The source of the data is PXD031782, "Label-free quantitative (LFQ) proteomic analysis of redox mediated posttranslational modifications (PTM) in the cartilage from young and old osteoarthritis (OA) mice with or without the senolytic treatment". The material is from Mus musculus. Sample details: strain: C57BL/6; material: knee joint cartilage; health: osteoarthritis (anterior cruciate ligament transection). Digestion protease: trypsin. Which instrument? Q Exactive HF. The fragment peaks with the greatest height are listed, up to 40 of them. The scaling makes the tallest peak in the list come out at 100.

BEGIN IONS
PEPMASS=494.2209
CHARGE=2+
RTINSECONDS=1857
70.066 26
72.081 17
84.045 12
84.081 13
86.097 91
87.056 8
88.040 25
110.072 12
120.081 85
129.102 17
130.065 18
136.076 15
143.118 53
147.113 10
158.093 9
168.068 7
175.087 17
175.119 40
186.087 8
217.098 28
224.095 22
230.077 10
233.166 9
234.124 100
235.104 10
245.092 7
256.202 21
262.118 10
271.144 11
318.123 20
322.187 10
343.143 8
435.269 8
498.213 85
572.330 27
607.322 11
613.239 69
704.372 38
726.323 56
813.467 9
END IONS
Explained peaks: y1 (175.119), y3 (498.213), y4 (613.239), y5 (726.323), b2 (262.118), y1-NH3 (158.093), y2-NH3 (318.123), b2-NH3 (245.092), a1 (87.056), a2 (234.124), immonium L/I (86.097), immonium D (88.040), immonium F (120.081), immonium Y (136.076)
Candidate: NFIDYC[+57.0215]R
Assignment confidence: 0.70
Lower-ranked matches: NIFDYC[+57.0215]R (0.05)
Two adjacent residues could be the other way round.
Precursor neutral mass: 986.427 Da